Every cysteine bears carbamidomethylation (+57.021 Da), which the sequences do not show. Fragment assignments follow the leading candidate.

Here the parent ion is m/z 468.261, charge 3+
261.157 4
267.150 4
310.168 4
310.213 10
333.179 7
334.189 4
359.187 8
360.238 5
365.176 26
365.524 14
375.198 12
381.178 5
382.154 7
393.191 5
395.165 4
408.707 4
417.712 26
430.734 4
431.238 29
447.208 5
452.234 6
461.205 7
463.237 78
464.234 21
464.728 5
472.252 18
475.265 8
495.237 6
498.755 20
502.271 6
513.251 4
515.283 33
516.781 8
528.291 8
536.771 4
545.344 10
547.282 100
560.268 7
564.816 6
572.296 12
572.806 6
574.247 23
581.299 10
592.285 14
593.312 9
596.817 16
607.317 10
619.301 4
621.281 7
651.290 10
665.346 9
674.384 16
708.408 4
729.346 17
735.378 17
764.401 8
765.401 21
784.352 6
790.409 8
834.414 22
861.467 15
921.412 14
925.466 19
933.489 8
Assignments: 393.191 is y3+ +AM(ox)R, 592.285 is y5+ +QA, 729.346 is y6+ +H, 365.176 is y6++, 925.466 is y8+ +PV, 463.237 is y8++, 498.755 is y9++ +A, 547.282 is y10++ +P, 596.817 is y11++ +V, 310.213 is b3+ +LPV, 528.291 is y5-CH4SO+, 665.346 is y6-CH4SO+, 333.179 is y6-CH4SO++, 861.467 is y8-CH4SO+, 431.238 is y8-CH4SO++, 515.283 is y10-CH4SO++, 564.816 is y11-CH4SO++, 334.189 is int. PVH
Peptide: LPVPAPVHQAAM(ox)R
Probability correct: 0.90
Next best: n/a
Chemical formula: C62H103N19O16S; Theoretical neutral mass: 1401.7551 Da; Intensity explained: 49%; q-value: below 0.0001; Protein match: Phosphatidylserine decarboxylase proenzyme (psd, Q1D614); Residues: 28-40; Precursor neutral mass: 1401.761 Da

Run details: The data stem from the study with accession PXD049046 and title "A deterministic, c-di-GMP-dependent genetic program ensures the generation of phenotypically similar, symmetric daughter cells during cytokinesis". The sample comes from Myxococcus xanthus. The sample: material: cells; treatment: biotin 100 µM and cephalexin 35 µg/ml; time: 4 h; medium: 1% CTT liquid medium; extract: streptavidin enrichment of biotinylated proteins, on-bead tryptic digest. Protease: trypsin. Fragmentation: HCD; instrument: Orbitrap Exploris 480.